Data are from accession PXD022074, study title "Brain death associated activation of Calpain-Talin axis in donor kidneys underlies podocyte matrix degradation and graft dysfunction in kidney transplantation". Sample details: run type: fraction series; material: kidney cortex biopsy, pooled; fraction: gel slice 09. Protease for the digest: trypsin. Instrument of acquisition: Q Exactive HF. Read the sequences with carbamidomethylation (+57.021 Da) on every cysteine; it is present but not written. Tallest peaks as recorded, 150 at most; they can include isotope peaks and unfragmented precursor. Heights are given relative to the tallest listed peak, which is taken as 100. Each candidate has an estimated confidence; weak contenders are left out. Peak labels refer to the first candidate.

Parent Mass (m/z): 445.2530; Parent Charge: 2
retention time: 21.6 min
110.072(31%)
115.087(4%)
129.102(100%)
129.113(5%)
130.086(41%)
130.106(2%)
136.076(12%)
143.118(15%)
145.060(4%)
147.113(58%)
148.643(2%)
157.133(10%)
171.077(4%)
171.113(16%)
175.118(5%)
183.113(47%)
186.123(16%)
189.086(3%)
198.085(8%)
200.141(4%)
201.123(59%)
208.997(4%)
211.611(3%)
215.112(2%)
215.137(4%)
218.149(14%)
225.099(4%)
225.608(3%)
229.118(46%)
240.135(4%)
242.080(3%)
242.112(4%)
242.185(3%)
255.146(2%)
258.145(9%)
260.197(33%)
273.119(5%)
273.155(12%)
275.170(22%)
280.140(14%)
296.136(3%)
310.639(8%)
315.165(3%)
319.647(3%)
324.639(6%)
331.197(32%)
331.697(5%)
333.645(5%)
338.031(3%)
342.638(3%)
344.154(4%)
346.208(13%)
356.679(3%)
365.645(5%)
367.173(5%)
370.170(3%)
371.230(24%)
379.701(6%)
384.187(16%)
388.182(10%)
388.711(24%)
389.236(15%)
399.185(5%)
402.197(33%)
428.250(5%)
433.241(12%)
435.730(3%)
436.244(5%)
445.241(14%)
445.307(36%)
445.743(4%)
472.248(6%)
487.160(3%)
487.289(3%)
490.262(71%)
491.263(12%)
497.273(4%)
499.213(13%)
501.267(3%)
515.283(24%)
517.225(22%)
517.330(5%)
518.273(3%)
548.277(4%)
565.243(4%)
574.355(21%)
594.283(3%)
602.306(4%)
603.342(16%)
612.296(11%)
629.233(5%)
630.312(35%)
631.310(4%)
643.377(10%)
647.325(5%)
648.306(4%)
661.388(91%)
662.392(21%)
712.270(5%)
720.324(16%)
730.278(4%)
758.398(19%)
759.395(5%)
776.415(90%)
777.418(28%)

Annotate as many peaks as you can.
147.113 y1 +K | 260.197 y2 +L | 389.236 y3 +E | 517.330 y4 +K | 574.355 y5 +G | 661.388 y6 +S | 331.197 y6^2 | 776.415 y7 +D | 388.711 y7^2 | 229.118 b2 +LD | 501.267 b5 +SGK | 630.312 b6 +E | 129.102 y1-H2O | 130.086 y1-NH3 | 242.185 y2-H2O | 371.230 y3-H2O | 643.377 y6-H2O | 758.398 y7-H2O | 379.701 y7-H2O^2 | 612.296 b6-H2O | 201.123 a2 | 436.244 precursor-H2O^2 | 145.060 internal-SG | 186.123 internal-GK | 240.135 internal-KE-H2O | 255.146 internal-SGK-H2O | 258.145 internal-KE | 273.155 internal-SGK | 315.165 internal-GKE | 388.182 internal-DSGK | 402.197 internal-SGKE | 428.250 internal-GKEL | 130.106 y1-H2O iso1 | 331.697 y6^2 iso1 | 631.310 b6 iso1 | 662.392 y6 iso1 | 759.395 y7-H2O iso1 | 777.418 y7 iso1

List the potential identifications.
LDSGKELK (prob. 0.99)

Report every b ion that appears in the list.
b2, b5 and b6.